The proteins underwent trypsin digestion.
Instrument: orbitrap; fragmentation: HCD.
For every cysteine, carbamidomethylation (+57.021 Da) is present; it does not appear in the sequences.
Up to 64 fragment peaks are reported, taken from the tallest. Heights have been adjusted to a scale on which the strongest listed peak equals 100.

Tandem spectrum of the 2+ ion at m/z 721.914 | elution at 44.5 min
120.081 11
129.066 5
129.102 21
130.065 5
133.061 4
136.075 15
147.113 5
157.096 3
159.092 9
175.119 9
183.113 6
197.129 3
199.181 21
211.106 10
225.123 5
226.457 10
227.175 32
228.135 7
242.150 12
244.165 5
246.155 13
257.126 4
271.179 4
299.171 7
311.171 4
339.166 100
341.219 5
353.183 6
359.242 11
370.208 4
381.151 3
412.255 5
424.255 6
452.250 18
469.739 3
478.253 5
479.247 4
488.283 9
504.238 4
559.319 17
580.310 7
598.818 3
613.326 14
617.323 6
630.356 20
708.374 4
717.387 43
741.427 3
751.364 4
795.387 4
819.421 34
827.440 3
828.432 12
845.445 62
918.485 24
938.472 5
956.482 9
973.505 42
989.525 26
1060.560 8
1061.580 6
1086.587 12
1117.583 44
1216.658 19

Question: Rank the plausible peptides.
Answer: {"LLVGAAVTTLEEAR": 0.99}

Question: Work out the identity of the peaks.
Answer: y11 1117.583 | y7 819.421 | b2 227.175 | y9 989.525 | y8 918.485 | a2 199.181 | y12 1216.658 | y2 246.155 | int(AAV) 242.150 | y1 175.119 | y10 1060.560 | int(VGAA) 299.171 | int(VGA) 228.135 | y5 617.323 | int(LVGA) 341.219 | y4 504.238

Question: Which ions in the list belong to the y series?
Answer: y1, y2, y4, y5, y7, y8, y9, y10, y11 and y12.

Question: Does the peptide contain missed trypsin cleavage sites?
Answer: Missed cleavages: none.